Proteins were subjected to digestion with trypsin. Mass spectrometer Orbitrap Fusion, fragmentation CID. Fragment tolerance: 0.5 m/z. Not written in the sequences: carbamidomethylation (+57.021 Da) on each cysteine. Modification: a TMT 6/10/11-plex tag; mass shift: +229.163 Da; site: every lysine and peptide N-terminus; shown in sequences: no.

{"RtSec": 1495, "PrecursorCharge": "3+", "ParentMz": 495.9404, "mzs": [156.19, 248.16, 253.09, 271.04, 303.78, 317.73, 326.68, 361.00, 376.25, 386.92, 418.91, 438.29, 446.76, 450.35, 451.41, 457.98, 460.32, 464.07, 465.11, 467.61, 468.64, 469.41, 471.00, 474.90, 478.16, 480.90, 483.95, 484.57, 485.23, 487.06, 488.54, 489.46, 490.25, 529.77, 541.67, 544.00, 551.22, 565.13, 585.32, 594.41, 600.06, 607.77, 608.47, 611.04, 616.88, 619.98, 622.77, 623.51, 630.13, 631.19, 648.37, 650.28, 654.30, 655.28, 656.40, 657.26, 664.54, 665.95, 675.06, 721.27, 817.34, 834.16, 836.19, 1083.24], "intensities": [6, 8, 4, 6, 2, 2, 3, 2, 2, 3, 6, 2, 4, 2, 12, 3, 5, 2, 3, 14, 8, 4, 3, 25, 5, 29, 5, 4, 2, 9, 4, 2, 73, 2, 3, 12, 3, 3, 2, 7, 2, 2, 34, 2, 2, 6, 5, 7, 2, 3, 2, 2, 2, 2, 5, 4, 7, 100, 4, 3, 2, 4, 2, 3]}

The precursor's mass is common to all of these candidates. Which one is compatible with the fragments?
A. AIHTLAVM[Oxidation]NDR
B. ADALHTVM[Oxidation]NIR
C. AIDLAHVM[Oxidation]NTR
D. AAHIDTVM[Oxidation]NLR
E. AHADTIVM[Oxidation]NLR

(A)
Match counts for b and y ions: 11 for A, 5 for B, 4 for C, 6 for D and 6 for E.

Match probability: 98%
Matched peaks: [(650.28, "y5"), (721.27, "y6"), (418.91, "b6²⁺"), (656.40, "b10²⁺"), (490.25, "p-H2O³⁺")]